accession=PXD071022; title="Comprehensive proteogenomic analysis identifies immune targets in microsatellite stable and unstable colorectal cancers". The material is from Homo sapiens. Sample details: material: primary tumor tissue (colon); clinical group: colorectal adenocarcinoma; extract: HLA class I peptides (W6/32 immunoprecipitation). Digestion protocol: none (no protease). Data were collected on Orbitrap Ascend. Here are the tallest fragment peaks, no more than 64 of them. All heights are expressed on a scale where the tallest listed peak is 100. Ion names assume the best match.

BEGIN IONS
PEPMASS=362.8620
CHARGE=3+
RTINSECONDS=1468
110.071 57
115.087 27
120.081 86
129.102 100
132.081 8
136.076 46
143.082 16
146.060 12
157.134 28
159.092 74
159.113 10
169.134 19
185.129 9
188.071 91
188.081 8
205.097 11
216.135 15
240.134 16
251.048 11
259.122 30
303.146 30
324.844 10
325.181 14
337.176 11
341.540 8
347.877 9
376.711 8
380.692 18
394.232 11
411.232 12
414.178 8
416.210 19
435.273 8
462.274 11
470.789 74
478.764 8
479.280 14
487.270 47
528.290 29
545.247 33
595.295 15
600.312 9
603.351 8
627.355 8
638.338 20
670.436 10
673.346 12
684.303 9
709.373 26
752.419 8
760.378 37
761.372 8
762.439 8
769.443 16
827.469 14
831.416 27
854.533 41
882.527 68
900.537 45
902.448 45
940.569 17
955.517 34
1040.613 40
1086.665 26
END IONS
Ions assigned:
303.146 → y2
545.247 → y4
673.346 → y5
337.176 → y5++
760.378 → y6
380.692 → y6++
831.416 → y7
416.210 → y7++
902.448 → y8
185.129 → b2
414.178 → y3-NH3
157.134 → a2
110.071 → imm(H)
120.081 → imm(F)
Best match: LAAASKNQHF, probability 99%
Elemental formula: C48H75N15O14
Precursor mass error: +2.2 ppm
Matched intensity: 26%
Bond coverage: 6 of 9
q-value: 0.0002
Protein: Rho family-interacting cell polarization regulator 2 (RIPOR2, Q9Y4F9)
Protein's organism: Homo sapiens
Observed mass: 1085.564 Da
Residues whose order the peaks leave open: L1-A2, N7-Q8, H9-F10